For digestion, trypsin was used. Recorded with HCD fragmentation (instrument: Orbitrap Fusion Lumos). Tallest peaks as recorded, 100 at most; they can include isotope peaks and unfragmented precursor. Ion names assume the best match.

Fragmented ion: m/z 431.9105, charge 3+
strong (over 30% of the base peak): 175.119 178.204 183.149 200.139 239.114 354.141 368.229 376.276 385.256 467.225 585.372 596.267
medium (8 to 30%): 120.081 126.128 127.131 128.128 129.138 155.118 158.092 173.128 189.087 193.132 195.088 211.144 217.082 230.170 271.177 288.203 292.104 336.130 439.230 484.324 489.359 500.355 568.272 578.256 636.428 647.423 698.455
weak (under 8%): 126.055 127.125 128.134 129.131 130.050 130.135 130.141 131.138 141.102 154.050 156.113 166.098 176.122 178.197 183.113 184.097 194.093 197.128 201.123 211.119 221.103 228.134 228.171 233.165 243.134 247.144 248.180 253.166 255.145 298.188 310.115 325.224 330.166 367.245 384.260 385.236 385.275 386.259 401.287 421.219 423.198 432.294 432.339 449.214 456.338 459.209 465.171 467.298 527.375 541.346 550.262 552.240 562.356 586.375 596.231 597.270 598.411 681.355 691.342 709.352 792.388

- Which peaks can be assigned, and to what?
  175.119: y1, 288.203: y2, 385.256: y3, 193.132: y3(2+), 484.324: y4, 585.372: y5, 698.455: y6, 239.114: b2, 354.141: b3, 467.225: b4, 596.267: b5, 709.352: b6, 158.092: y1-NH3, 271.177: y2-NH3, 367.245: y3-H2O, 368.229: y3-NH3, 467.298: y4-NH3, 221.103: b2-H2O, 336.130: b3-H2O, 449.214: b4-H2O, 578.256: b5-H2O, 691.342: b6-H2O, 792.388: b7-H2O, 211.119: a2, 439.230: a4, 568.272: a5, 681.355: a6, 173.128: int(TV-CO), 183.113: int(TV-H2O), 183.149: int(PI-CO), 189.087: int(TD-CO), 197.128: int(VP), 201.123: int(TV), 211.144: int(PI), 217.082: int(TD), 243.134: int(LE), 330.166: int(TDL), 459.209: int(TDLE), 126.128: tag reporter, 127.125: tag reporter, 127.131: tag reporter, 128.128: tag reporter, 128.134: tag reporter, 129.131: tag reporter, 129.138: tag reporter, 130.135: tag reporter, 130.141: tag reporter, 131.138: tag reporter, 176.122: y1 isotope, 386.259: y3 isotope, 586.375: y5 isotope, 597.270: b5 isotope

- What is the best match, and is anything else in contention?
  1) HTDLEITVPIR, probability 0.99